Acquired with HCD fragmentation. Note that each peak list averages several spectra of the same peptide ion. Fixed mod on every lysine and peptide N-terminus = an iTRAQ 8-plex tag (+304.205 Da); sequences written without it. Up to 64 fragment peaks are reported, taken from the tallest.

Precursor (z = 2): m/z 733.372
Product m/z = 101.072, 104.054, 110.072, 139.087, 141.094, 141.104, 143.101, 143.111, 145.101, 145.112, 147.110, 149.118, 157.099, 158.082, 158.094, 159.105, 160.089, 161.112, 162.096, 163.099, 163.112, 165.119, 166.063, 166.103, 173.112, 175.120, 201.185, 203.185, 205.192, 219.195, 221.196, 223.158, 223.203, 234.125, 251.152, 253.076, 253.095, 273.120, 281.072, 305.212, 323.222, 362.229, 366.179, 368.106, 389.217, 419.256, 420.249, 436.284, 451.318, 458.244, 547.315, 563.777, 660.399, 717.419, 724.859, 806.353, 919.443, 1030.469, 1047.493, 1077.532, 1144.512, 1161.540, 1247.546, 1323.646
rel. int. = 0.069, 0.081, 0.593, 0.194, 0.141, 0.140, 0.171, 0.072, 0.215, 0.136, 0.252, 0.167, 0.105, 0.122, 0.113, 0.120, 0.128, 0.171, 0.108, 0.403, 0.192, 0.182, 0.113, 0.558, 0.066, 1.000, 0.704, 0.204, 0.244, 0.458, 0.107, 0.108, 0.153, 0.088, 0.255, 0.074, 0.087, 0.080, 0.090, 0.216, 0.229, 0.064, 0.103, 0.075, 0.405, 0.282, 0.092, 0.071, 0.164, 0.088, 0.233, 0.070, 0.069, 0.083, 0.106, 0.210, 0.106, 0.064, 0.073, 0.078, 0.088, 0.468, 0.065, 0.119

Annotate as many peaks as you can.
175.12 y1; 389.22 y3; 806.35 y7; 919.44 y8; 1047.49 y9; 419.26 b1; 547.32 b2; 660.40 b3; 717.42 b4; 1077.53 b7; 158.09 y1-NH3; 273.12 y2-NH3; 1030.47 y9-NH3; 724.86 p-NH3²⁺; 101.07 imm(Q); 104.05 imm(M); 305.21 tag ion

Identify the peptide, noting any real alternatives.
NQLGMNDVDR
Est. probability: 0.99
Other contenders: nothing close

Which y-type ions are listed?
y1, y3, y7, y8 and y9.

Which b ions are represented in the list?
b1, b2, b3, b4 and b7.